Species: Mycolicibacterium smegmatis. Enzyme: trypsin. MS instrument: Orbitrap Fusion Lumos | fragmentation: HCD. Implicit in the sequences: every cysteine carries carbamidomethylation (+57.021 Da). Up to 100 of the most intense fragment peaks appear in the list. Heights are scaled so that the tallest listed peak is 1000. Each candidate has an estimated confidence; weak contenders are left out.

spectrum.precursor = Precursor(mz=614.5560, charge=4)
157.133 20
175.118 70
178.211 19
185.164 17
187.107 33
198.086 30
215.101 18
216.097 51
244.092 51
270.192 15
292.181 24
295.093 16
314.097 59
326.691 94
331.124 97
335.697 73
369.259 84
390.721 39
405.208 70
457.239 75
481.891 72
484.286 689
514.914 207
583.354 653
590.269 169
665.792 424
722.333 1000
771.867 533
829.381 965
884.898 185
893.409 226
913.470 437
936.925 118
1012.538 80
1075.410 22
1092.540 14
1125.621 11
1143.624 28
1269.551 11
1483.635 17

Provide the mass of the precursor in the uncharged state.
Neutral mass = 4 × (m/z − 1.00728) = 2454.195 Da.

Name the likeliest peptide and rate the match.
RLVDVSQDVIVREHDCETER
Probability correct: 0.99

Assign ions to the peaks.
175.118 = y1, 187.107 = VS internal, 198.086 = SQ-H2O internal, 215.101 = VD internal, 216.097 = SQ internal, 244.092 = QD internal, 270.192 = b2, 292.181 = b5^2+, 326.691 = b6-H2O^2+, 331.124 = SQD internal, 335.697 = b6^2+, 369.259 = b3, 390.721 = b7-H2O^2+, 405.208 = y3, 457.239 = b8^2+, 481.891 = y11^3+, 484.286 = b4, 514.914 = y12^3+, 583.354 = b5, 665.792 = y10^2+, 722.333 = y11^2+, 771.867 = y12^2+, 829.381 = y13^2+, 884.898 = y14-NH3^2+, 893.409 = y14^2+, 913.470 = b8, 936.925 = y15^2+, 1012.538 = b9, 1075.410 = y8, 1125.621 = b10